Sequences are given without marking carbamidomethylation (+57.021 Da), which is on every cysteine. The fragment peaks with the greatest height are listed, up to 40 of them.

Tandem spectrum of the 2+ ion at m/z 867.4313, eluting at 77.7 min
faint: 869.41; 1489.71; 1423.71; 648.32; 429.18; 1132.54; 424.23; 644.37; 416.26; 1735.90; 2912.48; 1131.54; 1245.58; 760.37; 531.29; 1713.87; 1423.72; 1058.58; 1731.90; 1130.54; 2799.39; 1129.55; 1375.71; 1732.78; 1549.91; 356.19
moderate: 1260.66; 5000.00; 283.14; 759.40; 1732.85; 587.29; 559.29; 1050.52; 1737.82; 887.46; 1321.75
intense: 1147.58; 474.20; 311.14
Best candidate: YFYLPYQDIDLQR, probability 99%
Modifications: none; Molecular formula: C83H116N18O23; Error: +1.1 ppm; Share of listed intensity explained: 72%; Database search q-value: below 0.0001; Residues whose order the peaks leave open: Y1-F2, L11-R13
What each peak is: a(2) 283.14, b(2) 311.14, y(3) 416.26, FYL internal 424.23, b(3) 474.20, y(4) 531.29, a(4) 559.29, b(4) 587.29, y(5) 644.37, y(6) 759.40, y(7) 887.46, y(8) 1050.52, y(9) 1147.58, y(10) 1260.66, y(11) 1423.72

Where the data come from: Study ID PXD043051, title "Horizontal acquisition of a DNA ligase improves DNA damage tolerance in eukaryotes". Sample: Adineta vaga. Sample conditions: material: whole animal soluble protein extract. enzyme=trypsin. Spectra from timsTOF Pro.